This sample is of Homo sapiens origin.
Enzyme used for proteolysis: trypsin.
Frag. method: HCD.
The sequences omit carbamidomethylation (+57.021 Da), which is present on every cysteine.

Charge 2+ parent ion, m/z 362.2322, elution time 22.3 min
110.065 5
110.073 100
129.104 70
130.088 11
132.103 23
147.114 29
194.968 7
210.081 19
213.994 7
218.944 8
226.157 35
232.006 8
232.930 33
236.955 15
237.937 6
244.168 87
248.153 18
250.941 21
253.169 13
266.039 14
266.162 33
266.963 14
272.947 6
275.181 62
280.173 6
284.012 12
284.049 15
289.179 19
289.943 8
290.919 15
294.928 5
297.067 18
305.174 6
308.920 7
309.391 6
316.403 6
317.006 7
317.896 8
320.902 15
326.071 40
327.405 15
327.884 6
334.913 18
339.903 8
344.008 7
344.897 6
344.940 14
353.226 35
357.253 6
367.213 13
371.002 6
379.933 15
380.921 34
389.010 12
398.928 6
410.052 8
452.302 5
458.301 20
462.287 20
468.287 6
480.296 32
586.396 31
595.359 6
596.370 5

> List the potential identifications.
HKTLPK
Confidence in the match: high, 98%

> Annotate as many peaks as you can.
immonium H 110.073, y1-H2O 129.104, y1-NH3 130.088, y1 147.114, y2-H2O 226.157, y2 244.168, b2-H2O 248.153, b2 266.162, b5-H2O++ 280.173, b5++ 289.179, precursor-H2O++ 353.226, y3 357.253, b3 367.213, a4 452.302, y4 458.301, b4-H2O 462.287, b4 480.296, y5 586.396

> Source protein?
Complement component 1 Q subcomponent-binding protein, mitochondrial (C1QBP, Q07021), residues 99 to 104 (shared; other genes: 1).